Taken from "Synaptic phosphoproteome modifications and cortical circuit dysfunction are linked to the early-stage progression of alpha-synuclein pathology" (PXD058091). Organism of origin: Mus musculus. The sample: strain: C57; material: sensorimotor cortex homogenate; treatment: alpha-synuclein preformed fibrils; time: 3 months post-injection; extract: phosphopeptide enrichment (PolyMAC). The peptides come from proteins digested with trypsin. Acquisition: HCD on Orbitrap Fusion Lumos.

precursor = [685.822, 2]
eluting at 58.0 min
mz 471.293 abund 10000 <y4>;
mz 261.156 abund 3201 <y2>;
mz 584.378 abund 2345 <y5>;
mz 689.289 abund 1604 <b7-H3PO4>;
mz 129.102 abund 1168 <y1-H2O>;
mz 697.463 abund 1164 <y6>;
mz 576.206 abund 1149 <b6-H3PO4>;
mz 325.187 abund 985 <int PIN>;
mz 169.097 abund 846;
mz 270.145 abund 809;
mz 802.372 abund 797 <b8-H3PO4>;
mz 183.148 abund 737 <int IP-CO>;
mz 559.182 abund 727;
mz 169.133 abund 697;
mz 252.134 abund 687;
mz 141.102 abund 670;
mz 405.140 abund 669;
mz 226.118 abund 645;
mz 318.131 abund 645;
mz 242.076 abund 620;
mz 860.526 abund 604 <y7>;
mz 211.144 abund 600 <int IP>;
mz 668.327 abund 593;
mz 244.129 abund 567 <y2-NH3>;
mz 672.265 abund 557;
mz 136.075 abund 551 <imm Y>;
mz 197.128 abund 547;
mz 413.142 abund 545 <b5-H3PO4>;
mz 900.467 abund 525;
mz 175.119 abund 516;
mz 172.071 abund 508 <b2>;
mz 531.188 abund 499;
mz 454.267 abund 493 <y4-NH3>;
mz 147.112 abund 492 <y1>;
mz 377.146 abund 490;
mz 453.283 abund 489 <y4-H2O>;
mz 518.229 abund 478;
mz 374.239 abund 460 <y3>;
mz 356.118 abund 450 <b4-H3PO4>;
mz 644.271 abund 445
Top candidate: GNS[Phospho]DGYIIPINK (confidence 0.99)
Modified residues: phosphorylation on S3
Formula: C57H92N15O22P
Monoisotopic mass: 1369.6279 Da
Explained intensity: 71%
Bonds covered: 8 of 11
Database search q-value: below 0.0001
Source protein: Adhesion G protein-coupled receptor L2 (Adgrl2, Q8JZZ7)
Protein positions: 1456-1467
Species: Mus musculus
Residues whose order the peaks leave open: G1-N2, S3-G5